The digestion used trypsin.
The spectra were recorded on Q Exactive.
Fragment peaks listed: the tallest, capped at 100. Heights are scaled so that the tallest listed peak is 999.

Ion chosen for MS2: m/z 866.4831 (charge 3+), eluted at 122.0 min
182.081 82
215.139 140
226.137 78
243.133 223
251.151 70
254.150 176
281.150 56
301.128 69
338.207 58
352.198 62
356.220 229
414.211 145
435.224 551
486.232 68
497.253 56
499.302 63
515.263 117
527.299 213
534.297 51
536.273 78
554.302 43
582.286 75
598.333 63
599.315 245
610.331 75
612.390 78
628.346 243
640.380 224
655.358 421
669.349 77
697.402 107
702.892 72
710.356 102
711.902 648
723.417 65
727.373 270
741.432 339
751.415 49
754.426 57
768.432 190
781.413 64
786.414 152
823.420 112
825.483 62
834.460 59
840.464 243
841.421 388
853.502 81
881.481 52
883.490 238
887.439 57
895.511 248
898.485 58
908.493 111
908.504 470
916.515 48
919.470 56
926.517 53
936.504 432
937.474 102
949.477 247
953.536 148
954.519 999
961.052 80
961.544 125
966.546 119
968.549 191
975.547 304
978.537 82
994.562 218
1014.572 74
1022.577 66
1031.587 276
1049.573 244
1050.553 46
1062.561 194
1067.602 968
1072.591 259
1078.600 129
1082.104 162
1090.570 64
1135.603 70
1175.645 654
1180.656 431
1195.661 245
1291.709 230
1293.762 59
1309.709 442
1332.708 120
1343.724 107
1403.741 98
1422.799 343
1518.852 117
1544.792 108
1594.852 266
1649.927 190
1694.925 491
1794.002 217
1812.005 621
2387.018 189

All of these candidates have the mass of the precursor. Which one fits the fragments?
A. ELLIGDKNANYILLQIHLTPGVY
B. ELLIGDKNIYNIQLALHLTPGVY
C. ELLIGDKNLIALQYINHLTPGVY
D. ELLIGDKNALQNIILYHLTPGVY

Select D (ELLIGDKNALQNIILYHLTPGVY).

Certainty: almost certain
Assignments: 182.081: y1 | 215.139: a2 | 243.133: b2 | 251.151: HL internal | 254.150: PGV internal | 281.150: y2 | 301.128: YH internal | 338.207: b3-H2O | 352.198: HLT internal | 356.220: b3 | 414.211: LYH internal | 435.224: y4 | 515.263: YHLT internal | 527.299: ILYH internal | 536.273: y5 | 598.333: b11++ | 655.358: b12++ | 702.892: b13-H2O++ | 711.902: b13++ | 768.432: b14++ | 786.414: y7 | 883.490: b8 | 936.504: b9-H2O | 949.477: y8 | 954.519: b9 | 966.546: b17-NH3++ | 1022.577: b18-H2O++ | 1031.587: b18++ | 1062.561: y9 | 1067.602: b10 | 1082.104: b19++ | 1175.645: y10 | 1195.661: b11 | 1291.709: b12-H2O | 1309.709: b12 | 1422.799: b13 | 1518.852: b14-NH3 | 1794.002: b16-H2O | 1812.005: b16